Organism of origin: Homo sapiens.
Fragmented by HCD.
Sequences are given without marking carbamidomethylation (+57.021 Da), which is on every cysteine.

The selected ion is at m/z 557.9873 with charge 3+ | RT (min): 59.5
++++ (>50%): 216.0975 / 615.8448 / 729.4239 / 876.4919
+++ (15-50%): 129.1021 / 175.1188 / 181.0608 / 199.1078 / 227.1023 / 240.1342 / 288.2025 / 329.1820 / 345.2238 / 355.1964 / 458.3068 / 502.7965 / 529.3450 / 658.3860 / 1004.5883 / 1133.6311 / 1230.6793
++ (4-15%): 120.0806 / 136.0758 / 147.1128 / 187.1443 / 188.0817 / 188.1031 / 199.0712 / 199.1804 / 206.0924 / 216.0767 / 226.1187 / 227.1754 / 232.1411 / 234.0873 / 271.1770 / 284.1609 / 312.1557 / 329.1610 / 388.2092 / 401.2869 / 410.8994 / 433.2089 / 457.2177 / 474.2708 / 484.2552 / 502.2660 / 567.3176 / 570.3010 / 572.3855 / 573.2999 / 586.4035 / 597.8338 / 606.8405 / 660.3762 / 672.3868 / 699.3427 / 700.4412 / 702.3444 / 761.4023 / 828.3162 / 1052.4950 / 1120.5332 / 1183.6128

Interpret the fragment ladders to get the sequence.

The neutral mass calculated from the precursor m/z 557.9873 and charge 3+ is 1670.940 Da.

y series read C-terminus first; origin at water plus a proton (19.018):
y1 175.1188: +156.1010 = R
y2 288.2025: +113.0837 = L/I
y3 401.2869: +113.0844 = L/I
y4 529.3450: +128.0581 = Q
y5 658.3860: +129.0410 = E
y6 729.4239: +71.0379 = A
y7 876.4919: +147.0680 = F
y8 1004.5883: +128.0964 = K
y9 1133.6311: +129.0428 = E
y10 1230.6793: +97.0482 = P
Whole peptide (MH+) minus the last y ion: 441.27 = a gap, not read here

Reading the b ions from the N-terminus, with a proton (1.007) as the start:
b2 216.0975: +215.0902 = a gap (could be N + T, or Q + S, in either order)
b3 329.1820: +113.0845 = L/I

Joining the ladders at b 329.1820 and y 1230.6793: 113.09 = L/I

From these steps alone: (215.0902 Da)LLPEKFAEQLLR. Any L could be I.

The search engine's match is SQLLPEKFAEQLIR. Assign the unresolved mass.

- SQ: calculated 215.091, observed 215.0902
Peptide mass: 1670.936 Da (calculated).

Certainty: 99%
Fragment matches:
175.1188,y1
288.2025,y2
401.2869,y3
529.3450,y4
658.3860,y5
729.4239,y6
876.4919,y7
1004.5883,y8
502.7965,y8^2
1133.6311,y9
567.3176,y9^2
1230.6793,y10
615.8448,y10^2
672.3868,y11^2
216.0975,b2
329.1820,b3
271.1770,y2-NH3
606.8405,y10-H2O^2
199.0712,b2-NH3
312.1557,b3-NH3
188.1031,a2
199.1078,int(PE-CO)
199.1804,int(LL-CO)
227.1023,int(PE)
227.1754,int(LL)
355.1964,int(PEK)
502.2660,int(PEKF)
573.2999,int(PEKFA)
702.3444,int(PEKFAE)
120.0806,F immonium